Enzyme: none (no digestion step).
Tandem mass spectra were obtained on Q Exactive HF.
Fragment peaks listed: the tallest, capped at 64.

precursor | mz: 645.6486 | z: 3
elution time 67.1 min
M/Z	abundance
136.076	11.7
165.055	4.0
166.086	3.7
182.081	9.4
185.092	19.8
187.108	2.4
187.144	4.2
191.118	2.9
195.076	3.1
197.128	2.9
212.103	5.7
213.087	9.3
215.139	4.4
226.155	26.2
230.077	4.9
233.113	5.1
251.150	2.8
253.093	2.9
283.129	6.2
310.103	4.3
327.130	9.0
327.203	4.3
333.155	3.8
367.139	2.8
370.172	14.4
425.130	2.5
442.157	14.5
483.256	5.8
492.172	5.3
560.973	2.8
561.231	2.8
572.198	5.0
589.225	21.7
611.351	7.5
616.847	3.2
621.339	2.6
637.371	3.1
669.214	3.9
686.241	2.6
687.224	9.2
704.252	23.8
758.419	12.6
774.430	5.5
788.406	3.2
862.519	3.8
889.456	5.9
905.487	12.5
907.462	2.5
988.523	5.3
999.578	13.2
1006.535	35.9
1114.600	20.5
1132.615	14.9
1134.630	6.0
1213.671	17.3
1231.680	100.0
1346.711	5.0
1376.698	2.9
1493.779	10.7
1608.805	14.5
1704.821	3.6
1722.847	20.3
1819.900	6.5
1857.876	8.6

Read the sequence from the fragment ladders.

A neutral mass of 1933.924 Da follows from the precursor at m/z 645.6486 with charge 3+.

y ladder, read from the C-terminal end, beginning with water plus a proton (19.018):
y2 233.113: +214.095 = a gap (could be D + V, in either order)
y3 370.172: +137.059 = H
y4 483.256: +113.084 = L/I
y5 611.351: +128.095 = K
y6 758.419: +147.068 = F
y7 905.487: +147.068 = F
y8 1006.535: +101.048 = T
y9 1134.630: +128.095 = K
y10 1231.680: +97.050 = P
y11 1346.711: +115.031 = D
y12 1493.779: +147.068 = F
y13 1608.805: +115.026 = D
y14 1722.847: +114.042 = N
y15 1819.900: +97.053 = P
Spacing between the final y ion and MH+: 115.03 = D

From the N-terminus, the b series, with one proton (1.007) as its origin:
b2 213.087: +212.080 = a gap (could be D + P, in either order)
b3 327.130: +114.043 = N
b4 442.157: +115.027 = D
b5 589.225: +147.068 = F
b6 704.252: +115.027 = D

Result: DPNDFDPKTFFKLH[gap 214.095], incomplete where a mass is shown. Leu and Ile weigh the same, so both are written L.

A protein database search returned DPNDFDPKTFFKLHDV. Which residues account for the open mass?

214.095 Da is DV, whose residues add up to 214.095.
Its calculated mass is 1933.921 Da, and the precursor gives 1933.924.

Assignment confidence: near certain
Assigned peaks: 185.09 a2; 195.08 b2-H2O; 212.10 internal-PN; 213.09 b2; 226.16 internal-PK; 230.08 internal-ND; 233.11 y2; 251.15 internal-LH; 253.09 internal-HD; 310.10 b3-NH3; 327.13 b3; 327.20 internal-PKT; 370.17 y3; 425.13 b4-NH3; 442.16 b4; 483.26 y4; 492.17 internal-NDFD; 561.23 a5; 572.20 b5-NH3; 589.23 b5; 611.35 y5; 621.34 internal-PKTFF; 686.24 b6-H2O; 687.22 b6-NH3; 704.25 b6; 758.42 y6; 905.49 y7; 988.52 y8-H2O; 1006.54 y8; 1134.63 y9; 1213.67 y10-H2O; 1231.68 y10; 1346.71 y11; 1493.78 y12; 1608.81 y13; 1722.85 y14; 1819.90 y15